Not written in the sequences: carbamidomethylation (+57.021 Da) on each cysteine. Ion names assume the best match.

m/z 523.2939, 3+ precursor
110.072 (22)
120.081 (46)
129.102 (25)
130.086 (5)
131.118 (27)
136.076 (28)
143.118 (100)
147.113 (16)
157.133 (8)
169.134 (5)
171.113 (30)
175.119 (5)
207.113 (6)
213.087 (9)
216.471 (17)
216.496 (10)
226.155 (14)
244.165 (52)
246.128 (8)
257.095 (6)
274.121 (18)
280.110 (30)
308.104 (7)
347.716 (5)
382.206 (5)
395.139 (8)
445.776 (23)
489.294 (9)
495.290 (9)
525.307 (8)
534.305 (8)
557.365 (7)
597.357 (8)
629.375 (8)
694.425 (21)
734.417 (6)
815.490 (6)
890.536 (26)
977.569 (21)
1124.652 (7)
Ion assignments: [(147.113, "y1 +K"), (244.165, "y2 +P"), (557.365, "y5 +LSL"), (694.425, "y6 +H"), (347.716, "y6^2"), (890.536, "y8 +PV"), (445.776, "y8^2"), (977.569, "y9 +S"), (489.294, "y9^2"), (1124.652, "y10 +F"), (171.113, "b2 +GI"), (129.102, "y1-18"), (130.086, "y1-17"), (226.155, "y2-18"), (143.118, "a2"), (246.128, "int(LC-28)"), (274.121, "int(LC)"), (280.110, "int(CF-28)"), (308.104, "int(CF)"), (395.139, "int(CFS)"), (534.305, "int(PVHLS)"), (110.072, "imm(H)"), (120.081, "imm(F)")]
Sequence: GILCFSPVHLSLPK
Conf.: secure
Formula: C73H118N18O18S
Calculated mass: 1566.8592 Da
Precursor error: +0.4 ppm
Explained intensity: 75%
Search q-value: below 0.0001
Residues whose order the peaks leave open: G1-I2, L3-C4, P7-V8, L10-L12

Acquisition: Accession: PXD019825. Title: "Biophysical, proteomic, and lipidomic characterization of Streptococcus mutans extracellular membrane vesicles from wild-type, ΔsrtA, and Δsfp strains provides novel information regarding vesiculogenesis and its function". Sample: Streptococcus mutans serotype C. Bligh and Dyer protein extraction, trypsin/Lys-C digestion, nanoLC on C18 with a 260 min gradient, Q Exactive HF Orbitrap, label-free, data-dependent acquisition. Digestion of the proteins employed trypsin. The data come from Q Exactive HF.